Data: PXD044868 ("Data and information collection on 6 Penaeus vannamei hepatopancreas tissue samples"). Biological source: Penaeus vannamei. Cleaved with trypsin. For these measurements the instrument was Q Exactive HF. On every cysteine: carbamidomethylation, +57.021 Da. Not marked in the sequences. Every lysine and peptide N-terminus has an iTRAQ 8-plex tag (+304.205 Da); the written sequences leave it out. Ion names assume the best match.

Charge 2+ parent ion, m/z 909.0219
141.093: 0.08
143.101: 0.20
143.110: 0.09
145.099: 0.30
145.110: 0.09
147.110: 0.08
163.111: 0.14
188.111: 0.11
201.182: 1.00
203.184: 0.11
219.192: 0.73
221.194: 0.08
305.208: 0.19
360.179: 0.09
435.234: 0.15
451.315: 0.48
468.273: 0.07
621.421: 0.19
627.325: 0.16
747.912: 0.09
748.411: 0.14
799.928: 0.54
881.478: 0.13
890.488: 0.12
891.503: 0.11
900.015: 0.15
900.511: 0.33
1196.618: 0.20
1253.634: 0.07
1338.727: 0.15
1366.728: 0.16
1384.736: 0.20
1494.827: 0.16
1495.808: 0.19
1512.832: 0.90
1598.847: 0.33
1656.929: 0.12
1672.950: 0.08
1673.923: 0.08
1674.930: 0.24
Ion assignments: 451.32 [y1 +K]; 621.42 [y3 +GL]; 468.27 [b1 +Y]; 881.48 [b4 +RQE]; 1196.62 [b7 +SVE]; 1253.63 [b8 +G]; 627.33 [b8(2+)]; 1366.73 [b9 +L]; 1338.73 [a9]; 900.02 [parent-H2O(2+)]; 900.51 [parent-NH3(2+)]
Likeliest peptide: YRQESVEGLK
Match probability: 99%
Competing matches: none found
Modifications: only the fixed ones
Formula: C66[13C]14H133N21[15N]2O24
Mass error: -0.6 ppm
Intensity explained: 24%
Bond coverage: 5 of 9
Observed mass: 1816.029 Da